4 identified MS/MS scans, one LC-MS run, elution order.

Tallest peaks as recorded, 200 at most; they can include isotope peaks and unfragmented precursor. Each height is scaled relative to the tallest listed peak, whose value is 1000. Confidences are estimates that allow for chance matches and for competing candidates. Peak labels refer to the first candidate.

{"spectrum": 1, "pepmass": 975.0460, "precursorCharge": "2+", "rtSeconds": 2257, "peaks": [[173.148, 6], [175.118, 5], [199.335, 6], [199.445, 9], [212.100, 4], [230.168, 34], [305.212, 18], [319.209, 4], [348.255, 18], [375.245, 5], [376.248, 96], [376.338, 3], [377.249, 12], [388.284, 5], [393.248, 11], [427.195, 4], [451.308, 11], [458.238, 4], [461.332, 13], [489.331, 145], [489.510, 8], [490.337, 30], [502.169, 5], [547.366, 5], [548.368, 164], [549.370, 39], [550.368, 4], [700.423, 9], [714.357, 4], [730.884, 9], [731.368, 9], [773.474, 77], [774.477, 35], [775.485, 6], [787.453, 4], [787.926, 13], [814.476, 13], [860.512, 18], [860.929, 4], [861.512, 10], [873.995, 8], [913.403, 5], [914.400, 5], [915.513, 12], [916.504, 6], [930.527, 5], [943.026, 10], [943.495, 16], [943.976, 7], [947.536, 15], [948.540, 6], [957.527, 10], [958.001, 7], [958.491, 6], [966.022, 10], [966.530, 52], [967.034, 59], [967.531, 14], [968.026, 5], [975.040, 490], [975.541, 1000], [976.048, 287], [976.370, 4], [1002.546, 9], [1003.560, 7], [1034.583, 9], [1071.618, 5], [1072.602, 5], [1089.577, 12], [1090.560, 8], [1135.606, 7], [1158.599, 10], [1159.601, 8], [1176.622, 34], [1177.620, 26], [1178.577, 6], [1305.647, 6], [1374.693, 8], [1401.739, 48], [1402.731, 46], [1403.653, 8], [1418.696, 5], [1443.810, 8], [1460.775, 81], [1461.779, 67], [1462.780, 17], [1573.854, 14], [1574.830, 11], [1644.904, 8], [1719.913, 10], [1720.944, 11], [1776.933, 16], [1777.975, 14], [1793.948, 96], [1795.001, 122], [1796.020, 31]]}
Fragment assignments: 212.100 (PN internal), 305.212 (intact tag), 348.255 (a1), 376.248 (b1), 377.249 (b1 iso1), 451.308 (y1), 461.332 (a2), 489.331 (b2), 490.337 (b2 iso1), 548.368 (y2), 549.370 (y2 iso1), 550.368 (y2 iso2), 700.423 (b4), 730.884 (y11++), 773.474 (y4), 774.477 (y4 iso1), 775.485 (y4 iso2), 814.476 (b5), 860.512 (y5), 861.512 (y5 iso1), 915.513 (b6), 930.527 (y6-NH3), 947.536 (y6), 948.540 (y6 iso1), 966.022 (precursor-H2O++), 966.530 (precursor-NH3++), 967.034 (precursor-NH3++ iso1), 967.531 (precursor-NH3++ iso2), 968.026 (precursor-NH3++ iso3), 975.040 (precursor++), 975.541 (precursor++ iso1), 976.048 (precursor++ iso2), 1002.546 (b7), 1034.583 (y7), 1089.577 (b8), 1135.606 (y8), 1158.599 (b9-H2O), 1159.601 (b9-H2O iso1), 1176.622 (b9), 1177.620 (b9 iso1), 1401.739 (b11), 1402.731 (b11 iso1), 1460.775 (y11), 1461.779 (y11 iso1), 1462.780 (y11 iso2), 1573.854 (y12)
Leading candidate: [TMTpro]-ALPNNTSSSPQPK[TMTpro] (prob. 0.99)
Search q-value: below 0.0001

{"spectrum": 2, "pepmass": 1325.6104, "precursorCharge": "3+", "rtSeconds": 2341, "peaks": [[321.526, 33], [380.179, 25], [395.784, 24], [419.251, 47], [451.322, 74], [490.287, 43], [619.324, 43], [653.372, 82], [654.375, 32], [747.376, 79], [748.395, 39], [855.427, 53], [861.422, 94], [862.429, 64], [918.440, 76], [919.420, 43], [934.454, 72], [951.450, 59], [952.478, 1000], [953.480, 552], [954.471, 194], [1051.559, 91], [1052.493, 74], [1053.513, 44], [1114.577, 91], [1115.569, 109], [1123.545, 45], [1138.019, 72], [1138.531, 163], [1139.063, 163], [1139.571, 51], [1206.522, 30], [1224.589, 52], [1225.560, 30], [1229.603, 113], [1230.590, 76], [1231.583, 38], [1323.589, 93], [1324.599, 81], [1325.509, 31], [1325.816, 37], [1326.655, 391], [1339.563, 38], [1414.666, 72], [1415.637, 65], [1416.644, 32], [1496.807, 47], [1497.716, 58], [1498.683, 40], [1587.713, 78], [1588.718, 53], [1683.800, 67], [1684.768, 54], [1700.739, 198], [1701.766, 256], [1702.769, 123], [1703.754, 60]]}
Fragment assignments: 419.251 (b1), 451.322 (y1), 490.287 (b2), 619.324 (b3), 653.372 (y3), 654.375 (y3 iso1), 747.376 (b4), 855.427 (y5), 861.422 (b5), 862.429 (b5 iso1), 918.440 (b6), 934.454 (y6-H2O), 952.478 (y6), 953.480 (y6 iso1), 1051.559 (y7), 1052.493 (y18-NH3++), 1114.577 (b8), 1138.019 (y20++), 1229.603 (b9), 1414.666 (b11), 1700.739 (b14)
Leading candidate: [TMTpro]-NAEQNGPVDGQGDNPGPQAAEQGTDTAVPSDSDK[TMTpro] (prob. 0.90)
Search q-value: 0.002

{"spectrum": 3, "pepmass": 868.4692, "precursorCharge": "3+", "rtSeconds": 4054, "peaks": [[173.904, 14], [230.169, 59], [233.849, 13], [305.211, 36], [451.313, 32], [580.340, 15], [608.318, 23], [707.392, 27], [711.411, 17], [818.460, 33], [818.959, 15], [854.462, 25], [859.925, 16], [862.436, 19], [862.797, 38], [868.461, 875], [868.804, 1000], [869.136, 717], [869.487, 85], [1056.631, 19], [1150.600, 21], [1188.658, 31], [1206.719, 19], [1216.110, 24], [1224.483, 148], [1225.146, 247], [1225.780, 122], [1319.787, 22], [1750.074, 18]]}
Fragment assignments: 305.211 (intact tag), 451.313 (y1), 608.318 (b3), 707.392 (b4), 711.411 (y3), 818.460 (b9++), 818.959 (b9++ iso1), 854.462 (b5), 862.797 (precursor-NH3+++)
Leading candidate: [TMTpro]-SSEVFTTFK[TMTpro]QEMEK[TMTpro] (prob. 0.90)
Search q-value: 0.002

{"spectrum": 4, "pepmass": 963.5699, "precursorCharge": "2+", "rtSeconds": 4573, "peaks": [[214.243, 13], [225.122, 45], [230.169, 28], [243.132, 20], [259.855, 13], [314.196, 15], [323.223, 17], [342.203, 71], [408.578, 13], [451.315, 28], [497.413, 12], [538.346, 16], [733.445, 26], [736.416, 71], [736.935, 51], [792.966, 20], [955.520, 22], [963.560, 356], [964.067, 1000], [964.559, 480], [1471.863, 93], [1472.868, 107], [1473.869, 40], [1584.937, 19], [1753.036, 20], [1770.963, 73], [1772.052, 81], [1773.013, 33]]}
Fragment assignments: 225.122 (b2-H2O), 243.132 (b2), 342.203 (b3), 538.346 (y4), 792.966 (y10++), 1471.863 (y9), 1472.868 (y9 iso1), 1473.869 (y9 iso2), 1584.937 (y10)
Leading candidate: [Acetyl]-SLVIPEK[TMTpro]FQHILR (prob. 0.90)
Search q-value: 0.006

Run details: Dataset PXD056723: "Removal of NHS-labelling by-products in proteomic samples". Organisms in this study: Homo sapiens and Bos taurus. The sample: strain: Expi293; material: cell line tryptic peptides; treatment: Tris quench. Digestion protease: trypsin. Acquisition: HCD on Orbitrap Ascend.